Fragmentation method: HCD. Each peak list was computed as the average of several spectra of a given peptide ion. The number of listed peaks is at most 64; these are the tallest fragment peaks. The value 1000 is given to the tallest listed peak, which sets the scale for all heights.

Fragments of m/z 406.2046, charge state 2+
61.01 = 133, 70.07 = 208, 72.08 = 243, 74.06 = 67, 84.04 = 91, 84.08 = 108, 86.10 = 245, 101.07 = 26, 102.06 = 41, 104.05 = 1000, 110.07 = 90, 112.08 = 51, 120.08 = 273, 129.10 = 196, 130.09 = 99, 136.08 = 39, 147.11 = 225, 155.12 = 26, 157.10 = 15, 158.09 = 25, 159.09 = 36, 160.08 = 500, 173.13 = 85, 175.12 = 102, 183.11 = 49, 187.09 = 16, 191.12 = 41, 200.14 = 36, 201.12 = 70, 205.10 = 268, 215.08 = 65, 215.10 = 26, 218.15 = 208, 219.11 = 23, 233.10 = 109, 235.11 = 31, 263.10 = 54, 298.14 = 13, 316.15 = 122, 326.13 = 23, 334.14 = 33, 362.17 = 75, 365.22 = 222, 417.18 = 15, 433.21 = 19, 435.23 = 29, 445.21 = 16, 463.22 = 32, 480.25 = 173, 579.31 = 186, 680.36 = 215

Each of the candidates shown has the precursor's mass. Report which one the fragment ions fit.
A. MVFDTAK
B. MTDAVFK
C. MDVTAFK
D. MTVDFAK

Pick D, MTVDFAK.

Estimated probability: 99%
Annotated peaks: 104.05 -> Imm-M, 120.08 -> Imm-F, 205.10 -> a2, 72.08 -> Imm-V, 147.11 -> y1, 365.22 -> y3, 680.36 -> y6, 218.15 -> y2, 129.10 -> y1-H2O, 579.31 -> y5, 480.25 -> y4, 316.15 -> int. TVD, 233.10 -> b2, 84.08 -> Imm-K-NH3, 130.09 -> y1-NH3, 362.17 -> int. VDF, 201.12 -> y2-NH3, 74.06 -> Imm-T, 215.08 -> b2-H2O, 263.10 -> int. DF, 191.12 -> int. FA-CO, 200.14 -> y2-H2O, 334.14 -> int. DFA, 463.22 -> y4-NH3, 235.11 -> int. DF-CO, 215.10 -> int. VD, 219.11 -> int. FA, 433.21 -> int. VDFA, 298.14 -> int. TVD-H2O